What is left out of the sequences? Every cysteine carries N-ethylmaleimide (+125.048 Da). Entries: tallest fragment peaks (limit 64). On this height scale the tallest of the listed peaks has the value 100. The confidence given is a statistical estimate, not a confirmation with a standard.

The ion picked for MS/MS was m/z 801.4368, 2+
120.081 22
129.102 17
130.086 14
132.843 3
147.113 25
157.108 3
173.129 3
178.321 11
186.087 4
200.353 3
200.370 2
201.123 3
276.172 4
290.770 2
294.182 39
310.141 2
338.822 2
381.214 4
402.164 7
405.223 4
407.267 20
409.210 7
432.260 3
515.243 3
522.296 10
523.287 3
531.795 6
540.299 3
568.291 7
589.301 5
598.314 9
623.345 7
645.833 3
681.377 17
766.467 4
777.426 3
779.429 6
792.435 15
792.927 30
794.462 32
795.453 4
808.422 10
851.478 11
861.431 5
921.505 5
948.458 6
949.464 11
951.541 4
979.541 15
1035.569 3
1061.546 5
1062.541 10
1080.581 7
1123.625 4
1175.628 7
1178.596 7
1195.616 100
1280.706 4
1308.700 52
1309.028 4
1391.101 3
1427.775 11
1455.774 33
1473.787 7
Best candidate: RFTYLLGQTDLFK
Conf.: almost certain
PTMs: none
Formula: C76H116N18O20
Monoisotopic mass: 1600.8613 Da
Share of listed intensity explained: 81%
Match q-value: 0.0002
Stretches of unproven order: R1-T3
What each peak is:
| m/z | ion |
|---|---|
| 147.113 | y1 |
| 294.182 | y2 |
| 407.267 | y3 |
| 522.296 | y4 |
| 623.345 | y5 |
| 808.422 | y7 |
| 921.505 | y8 |
| 405.223 | b3 |
| 568.291 | b4 |
| 681.377 | b5 |
| 794.462 | b6 |
| 851.478 | b7 |
| 979.541 | b8 |
| 1080.581 | b9 |
| 1195.616 | b10 |
| 598.314 | b10++ |
| 1308.700 | b11 |
| 1455.774 | b12 |
| 129.102 | y1-H2O |
| 130.086 | y1-NH3 |
| 276.172 | y2-H2O |
| 1280.706 | y11-H2O |
| 1427.775 | y12-H2O |
| 777.426 | b6-NH3 |
| 531.795 | b9-H2O++ |
| 1178.596 | b10-NH3 |
| 589.301 | b10-H2O++ |
| 540.299 | a4 |
| 766.467 | a6 |
| 951.541 | a8 |
| 792.435 | parent-H2O++ |
| 792.927 | parent-NH3++ |
| 186.087 | internal GQ |
| 402.164 | internal GQTD |
| 120.081 | immonium F |

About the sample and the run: Organisms in this study: Yarrowia lipolytica and Rhodotorula toruloides. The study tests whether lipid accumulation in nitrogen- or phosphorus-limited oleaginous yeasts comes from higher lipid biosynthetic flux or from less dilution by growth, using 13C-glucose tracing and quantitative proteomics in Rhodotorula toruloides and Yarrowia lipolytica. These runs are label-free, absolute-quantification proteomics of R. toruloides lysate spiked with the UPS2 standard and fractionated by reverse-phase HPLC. Sample conditions: strain: IFO0880; material: cells; method: label-free data-dependent acquisition, Orbitrap Fusion Lumos. The peptides result from digestion with trypsin. Fragmented using HCD.